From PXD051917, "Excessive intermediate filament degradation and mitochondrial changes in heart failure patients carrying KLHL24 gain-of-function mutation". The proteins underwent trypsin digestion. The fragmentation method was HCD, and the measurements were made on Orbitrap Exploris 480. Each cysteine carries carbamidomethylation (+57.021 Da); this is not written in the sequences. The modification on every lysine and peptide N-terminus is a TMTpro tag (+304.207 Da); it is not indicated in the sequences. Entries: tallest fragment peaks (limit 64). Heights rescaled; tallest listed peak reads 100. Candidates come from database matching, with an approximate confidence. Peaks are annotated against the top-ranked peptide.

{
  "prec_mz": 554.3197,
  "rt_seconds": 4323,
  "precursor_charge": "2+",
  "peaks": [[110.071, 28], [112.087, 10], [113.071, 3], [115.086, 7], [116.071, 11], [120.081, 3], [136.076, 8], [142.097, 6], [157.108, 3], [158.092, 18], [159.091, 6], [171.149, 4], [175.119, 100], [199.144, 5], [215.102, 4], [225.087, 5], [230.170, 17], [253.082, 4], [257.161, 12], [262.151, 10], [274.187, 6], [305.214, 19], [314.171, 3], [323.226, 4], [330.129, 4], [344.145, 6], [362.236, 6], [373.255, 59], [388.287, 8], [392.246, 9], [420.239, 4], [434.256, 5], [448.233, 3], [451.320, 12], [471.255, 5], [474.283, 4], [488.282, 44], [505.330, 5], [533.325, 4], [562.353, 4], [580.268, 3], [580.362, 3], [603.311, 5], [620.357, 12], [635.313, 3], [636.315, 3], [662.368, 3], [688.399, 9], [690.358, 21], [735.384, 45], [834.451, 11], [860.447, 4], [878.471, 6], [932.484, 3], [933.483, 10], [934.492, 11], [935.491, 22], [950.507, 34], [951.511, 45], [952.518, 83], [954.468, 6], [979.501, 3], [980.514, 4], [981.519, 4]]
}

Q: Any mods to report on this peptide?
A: None.

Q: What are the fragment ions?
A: 175.119: y1+, 373.255: y3+, 735.384: b4+, 488.282: y4+, 305.214: whole tag, 158.092: y1-NH3+, 257.161: y2-NH3+, 620.357: b3+, 834.451: b5+, 112.087: immonium R-NH3, 392.246: b1+, 274.187: y2+, 344.145: int. IDD, 505.330: b2+, 603.311: y5+, 471.255: y4-NH3+, 330.129: int. DDV, 157.108: y1-H2O+, 314.171: int. DVV

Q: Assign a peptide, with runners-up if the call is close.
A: SIDDVVR
Certainty: 0.99
Other possibilities: nothing close

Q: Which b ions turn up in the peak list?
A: b1, b2, b3, b4 and b5.

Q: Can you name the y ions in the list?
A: y1, y2, y3, y4 and y5.

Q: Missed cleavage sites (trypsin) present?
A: No site was missed.

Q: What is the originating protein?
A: Menin (MEN1, O00255), residues 15 to 21.